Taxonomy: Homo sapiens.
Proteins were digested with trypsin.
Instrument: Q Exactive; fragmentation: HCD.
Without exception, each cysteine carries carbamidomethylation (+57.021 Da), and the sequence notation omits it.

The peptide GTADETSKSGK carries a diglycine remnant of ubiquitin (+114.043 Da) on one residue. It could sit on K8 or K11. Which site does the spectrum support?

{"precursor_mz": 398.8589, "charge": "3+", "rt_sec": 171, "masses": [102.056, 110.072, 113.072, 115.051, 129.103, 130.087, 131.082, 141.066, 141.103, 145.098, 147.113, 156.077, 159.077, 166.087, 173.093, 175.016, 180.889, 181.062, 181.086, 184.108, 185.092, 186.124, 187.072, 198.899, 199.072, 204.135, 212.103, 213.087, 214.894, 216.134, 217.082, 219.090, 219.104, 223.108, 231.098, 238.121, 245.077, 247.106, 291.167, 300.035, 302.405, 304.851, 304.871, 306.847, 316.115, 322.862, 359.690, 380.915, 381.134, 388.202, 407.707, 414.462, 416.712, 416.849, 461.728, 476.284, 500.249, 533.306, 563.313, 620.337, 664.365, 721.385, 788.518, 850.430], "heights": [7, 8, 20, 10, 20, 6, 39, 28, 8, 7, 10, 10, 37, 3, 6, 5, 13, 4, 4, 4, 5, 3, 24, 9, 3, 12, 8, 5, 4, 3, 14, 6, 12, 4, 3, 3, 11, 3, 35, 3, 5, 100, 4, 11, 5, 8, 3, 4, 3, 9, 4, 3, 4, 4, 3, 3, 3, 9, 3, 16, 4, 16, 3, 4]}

Fits K8, not K11: y1 at 147.113, y2 at 204.135 and y3 at 291.167. Modification site K8, peptide GTADETSK[GG]SGK.

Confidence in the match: very high
What each peak is: 131.082 is a2 | 159.077 is b2 | 291.167 is y3 | 141.066 is b2-H2O | 129.103 is y1-H2O | 620.337 is y5 | 721.385 is y6 | 204.135 is y2 | 147.113 is y1 | 533.306 is y4 | 212.103 is b3-H2O | 102.056 is imm E | 130.087 is y1-NH3 | 316.115 is ADE internal | 416.712 is y7-H2O++ | 850.430 is y7 | 186.124 is y2-H2O